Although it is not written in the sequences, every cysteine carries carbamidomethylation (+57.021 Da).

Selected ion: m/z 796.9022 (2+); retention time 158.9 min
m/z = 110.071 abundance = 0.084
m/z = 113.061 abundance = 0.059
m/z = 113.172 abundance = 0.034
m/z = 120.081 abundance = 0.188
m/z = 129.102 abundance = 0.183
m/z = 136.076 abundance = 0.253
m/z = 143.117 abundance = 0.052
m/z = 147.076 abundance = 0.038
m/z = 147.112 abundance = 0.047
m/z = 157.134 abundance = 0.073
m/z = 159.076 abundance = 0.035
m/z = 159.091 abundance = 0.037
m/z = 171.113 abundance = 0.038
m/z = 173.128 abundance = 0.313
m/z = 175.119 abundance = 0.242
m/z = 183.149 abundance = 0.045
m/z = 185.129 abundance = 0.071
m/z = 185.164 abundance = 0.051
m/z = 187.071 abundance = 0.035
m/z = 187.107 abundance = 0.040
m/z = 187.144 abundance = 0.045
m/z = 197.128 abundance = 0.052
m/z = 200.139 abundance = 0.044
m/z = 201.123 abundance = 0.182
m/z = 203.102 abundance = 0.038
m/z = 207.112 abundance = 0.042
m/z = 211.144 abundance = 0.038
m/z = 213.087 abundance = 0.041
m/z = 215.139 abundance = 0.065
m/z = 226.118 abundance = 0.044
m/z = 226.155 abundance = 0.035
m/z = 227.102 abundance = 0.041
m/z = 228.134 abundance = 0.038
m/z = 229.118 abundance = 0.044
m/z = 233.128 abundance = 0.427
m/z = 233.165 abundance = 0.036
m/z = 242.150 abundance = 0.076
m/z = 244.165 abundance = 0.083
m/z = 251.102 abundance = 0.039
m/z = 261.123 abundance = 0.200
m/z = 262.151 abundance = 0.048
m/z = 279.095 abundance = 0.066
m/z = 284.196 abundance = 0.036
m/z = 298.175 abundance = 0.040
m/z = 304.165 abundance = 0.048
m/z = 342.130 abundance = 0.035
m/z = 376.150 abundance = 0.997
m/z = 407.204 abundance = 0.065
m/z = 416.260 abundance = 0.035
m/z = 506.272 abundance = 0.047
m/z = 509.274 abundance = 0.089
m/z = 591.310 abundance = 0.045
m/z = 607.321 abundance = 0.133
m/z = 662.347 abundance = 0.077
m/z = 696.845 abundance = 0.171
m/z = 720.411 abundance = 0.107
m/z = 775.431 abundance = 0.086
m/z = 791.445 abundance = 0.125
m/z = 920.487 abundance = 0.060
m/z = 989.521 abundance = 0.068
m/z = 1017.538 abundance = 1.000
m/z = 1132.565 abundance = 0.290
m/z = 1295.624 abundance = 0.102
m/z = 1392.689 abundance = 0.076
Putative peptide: SLPYDPQ[Deamidated]ALTVTMR
Probability correct: 0.99
PTMs: deamidation on Q7 | Formula: C70H113N17O23S | Theoretical neutral mass: 1591.7916 Da | Error: -1.1 ppm | Matched intensity: 75% | Bond coverage: 11 of 13 | Residues the ladder does not order: S1-L2, T12-M13
Peaks accounted for: imm Y at 136.076, AL-28 internal at 157.134, a2 at 173.128, y1 at 175.119, LP-28 internal at 183.149, AL internal at 185.129, LT-28 internal at 187.144, LT-18 internal at 197.128, b2 at 201.123, LP internal at 211.144, DP internal at 213.087, LT internal at 215.139, PQ[Deamidated] internal at 227.102, PY-28 internal at 233.128, YD-28 internal at 251.102, PY internal at 261.123, YD internal at 279.095, b3 at 298.175, DPQ[Deamidated] internal at 342.130, PYD internal at 376.150, y3 at 407.204, y4 at 506.272, y9(2+) at 509.274, y5 at 607.321, y12(2+) at 696.845, y6 at 720.411, y7 at 791.445, y8 at 920.487, y9 at 1017.538, y10 at 1132.565, y11 at 1295.624, y12 at 1392.689

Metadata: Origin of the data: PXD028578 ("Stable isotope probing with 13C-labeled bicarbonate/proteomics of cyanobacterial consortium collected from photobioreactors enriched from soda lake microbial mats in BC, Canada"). Conditions of this sample: organism: cyanobacterial consortium (Candidatus Phormidium alkaliphilum with heterotrophic bacteria); material: cell pellet; treatment: 13C-bicarbonate (2% 13C); setting: stirred photobioreactor, 16:8 h light:dark. Enzymatic digestion was performed using trypsin. Fragmentation by HCD; spectra measured on Q Exactive.